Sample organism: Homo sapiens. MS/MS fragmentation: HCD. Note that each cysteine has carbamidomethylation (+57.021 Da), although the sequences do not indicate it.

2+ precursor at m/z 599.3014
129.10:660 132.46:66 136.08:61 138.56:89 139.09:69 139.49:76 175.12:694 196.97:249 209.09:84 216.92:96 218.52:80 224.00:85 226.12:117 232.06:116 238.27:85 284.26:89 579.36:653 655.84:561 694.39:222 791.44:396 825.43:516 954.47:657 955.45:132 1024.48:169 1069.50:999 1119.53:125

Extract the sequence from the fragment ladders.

The uncharged mass of the precursor at m/z 599.3014 (2+) is 1196.588 Da.

Stepping through the y ions from the C-terminus, beginning from water plus a proton (19.018):
y1 175.12: +156.10 = R
y ion 579.36: +404.24 = residues not identified by this step
y ion 694.39: +115.03 = D
y ion 825.43: +131.04 = M
y ion 954.47: +129.04 = E
y ion 1069.50: +115.03 = D
Subtracting the last y ion from MH+: 128.10 = K

Sequence with mass gaps: KDEMD[404.24 Da]R.

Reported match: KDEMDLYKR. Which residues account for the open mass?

404.24 = LYK (calculated 404.242)
The peptide's calculated mass is 1196.586 Da.

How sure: 99%
Fragment annotation: 136.08 [imm Y], 175.12 [y1], 226.12 [b2-18], 579.36 [y4], 694.39 [y5], 825.43 [y6], 954.47 [y7], 1069.50 [y8]